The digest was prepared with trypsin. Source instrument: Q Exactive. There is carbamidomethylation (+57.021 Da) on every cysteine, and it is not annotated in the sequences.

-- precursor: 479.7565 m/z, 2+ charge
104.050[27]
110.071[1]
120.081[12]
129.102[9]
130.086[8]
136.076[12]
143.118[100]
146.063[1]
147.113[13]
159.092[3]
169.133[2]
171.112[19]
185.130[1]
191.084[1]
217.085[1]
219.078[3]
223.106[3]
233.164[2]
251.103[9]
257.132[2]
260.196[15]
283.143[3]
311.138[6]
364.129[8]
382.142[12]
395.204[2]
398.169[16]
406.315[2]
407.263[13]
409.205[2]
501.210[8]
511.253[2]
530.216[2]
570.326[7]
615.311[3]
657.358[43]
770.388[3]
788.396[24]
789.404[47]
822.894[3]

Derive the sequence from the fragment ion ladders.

Precursor m/z 479.7565 at 2+ works out to 957.498 Da neutral mass.

In the y series, reading runs from the C-terminus and begins at water plus a proton (19.018):
y1 147.113: +128.095 = K
y2 260.196: +113.083 = L/I
y3 407.263: +147.067 = F
y4 570.326: +163.063 = Y
y5 657.358: +87.032 = S
y6 788.396: +131.038 = M
Subtract the last y ion from the whole peptide (MH+): 170.11 = maybe A + V, or G + L/I; order not shown

What the steps support is [gap 170.11]MSYFLK; they leave the rest open. Read L as L or I.

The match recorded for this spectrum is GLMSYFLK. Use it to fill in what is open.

GL weighs 170.106, for the gap of 170.11.
Whole peptide: calculated 957.499 Da, measured 957.498.

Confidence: very strong
Peak assignments: immonium M = 104.050; immonium F = 120.081; y1-18 = 129.102; y1-17 = 130.086; immonium Y = 136.076; a2 = 143.118; y1 = 147.113; b2 = 171.112; internal-MS-28 = 191.084; internal-MS = 219.078; internal-SY-28 = 223.106; internal-SY = 251.103; y2 = 260.196; internal-YF-28 = 283.143; internal-YF = 311.138; internal-MSY-18 = 364.129; internal-MSY = 382.142; internal-SYF = 398.169; y3 = 407.263; internal-SYFL = 511.253; y4 = 570.326; y5 = 657.358; y6-18 = 770.388; y6 = 788.396